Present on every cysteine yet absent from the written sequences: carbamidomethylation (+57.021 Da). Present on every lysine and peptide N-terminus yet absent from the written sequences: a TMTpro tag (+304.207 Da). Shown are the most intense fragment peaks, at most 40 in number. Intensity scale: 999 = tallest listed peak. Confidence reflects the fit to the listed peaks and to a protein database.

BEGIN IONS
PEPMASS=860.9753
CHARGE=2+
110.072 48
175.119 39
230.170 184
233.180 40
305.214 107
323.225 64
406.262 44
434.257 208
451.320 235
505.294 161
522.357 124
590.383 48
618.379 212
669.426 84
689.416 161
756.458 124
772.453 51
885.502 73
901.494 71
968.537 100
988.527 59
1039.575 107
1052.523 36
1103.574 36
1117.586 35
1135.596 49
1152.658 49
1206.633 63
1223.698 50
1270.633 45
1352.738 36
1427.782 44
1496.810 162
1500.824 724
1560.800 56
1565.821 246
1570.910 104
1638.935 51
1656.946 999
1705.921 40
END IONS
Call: EALAM[Oxidation]ESFAK 99%
Modified residues: oxidation on M5
Formula: C64[13C]14H127N13[15N]4O23S
Calculated mass: 1719.9363 Da
Cleavages seen: 9 of 9
Measured neutral mass: 1719.936 Da
Order not shown by the fragments: none
Peak assignments: intact tag (305.214); a1 (406.262); b1 (434.257); y1 (451.320); b2 (505.294); y2 (522.357); a3 (590.383); b3 (618.379); y3 (669.426); b4 (689.416); y4 (756.458); b5-CH4SO (772.453); y5 (885.502); b6-CH4SO (901.494); y6-CH4SO (968.537); b7-CH4SO (988.527); y7-CH4SO (1039.575); b7 (1052.523); y7 (1103.574); b8-CH4SO (1135.596); y8-CH4SO (1152.658); b9-CH4SO (1206.633); y9-CH4SO (1223.698); b9 (1270.633)

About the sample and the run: The sample material stems from Python bivittatus. Recorded for this sample: material: heart ventricle tissue; mixed: pooled feeding timepoints (TMT multiplex). Enzymatic digestion was performed using trypsin. Instrument for these spectra: Q Exactive HF-X. Processing: isotope clusters collapsed and converted to charge 1; other peaks left as measured.